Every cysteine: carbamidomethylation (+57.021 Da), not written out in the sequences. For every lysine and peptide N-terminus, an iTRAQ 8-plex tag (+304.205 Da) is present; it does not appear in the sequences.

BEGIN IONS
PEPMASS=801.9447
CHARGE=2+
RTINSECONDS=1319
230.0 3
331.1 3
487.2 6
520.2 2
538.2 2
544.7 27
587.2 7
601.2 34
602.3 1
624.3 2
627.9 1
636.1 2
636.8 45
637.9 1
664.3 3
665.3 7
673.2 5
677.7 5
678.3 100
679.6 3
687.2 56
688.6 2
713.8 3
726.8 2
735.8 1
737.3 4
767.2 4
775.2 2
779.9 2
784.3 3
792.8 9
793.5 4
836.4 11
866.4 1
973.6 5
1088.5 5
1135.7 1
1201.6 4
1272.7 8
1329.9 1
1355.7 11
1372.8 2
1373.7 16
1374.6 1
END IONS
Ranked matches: {"YGVIVHDIATPN": "very strong, 99%"}
Modified residues: only the fixed ones; Elemental formula: C66[13C]7H115N18[15N]O21; Explained intensity: 85%; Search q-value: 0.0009; Organism: Saccharomyces cerevisiae; Specificity: one end was not made by the enzyme
Peaks accounted for: y2 at 230.0 | y3 at 331.1 | b6++ at 487.2 | b7++ at 544.7 | b8++ at 601.2 | b3 at 624.3 | b9++ at 636.8 | b10-H2O++ at 678.3 | b10++ at 687.2 | b4 at 737.3 | y7 at 767.2 | p-H2O++ at 792.8 | b5 at 836.4 | b6 at 973.6 | b7 at 1088.5 | b8 at 1201.6 | b9 at 1272.7 | b10-H2O at 1355.7 | b10 at 1373.7 | b10 isotope at 1374.6

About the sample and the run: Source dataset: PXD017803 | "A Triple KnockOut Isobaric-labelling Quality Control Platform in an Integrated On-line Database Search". Material from Saccharomyces cerevisiae was analysed. Enzyme used for proteolysis: trypsin. Fragmentation was done with CID. MS2 resolution: low (0.5 m/z tolerance).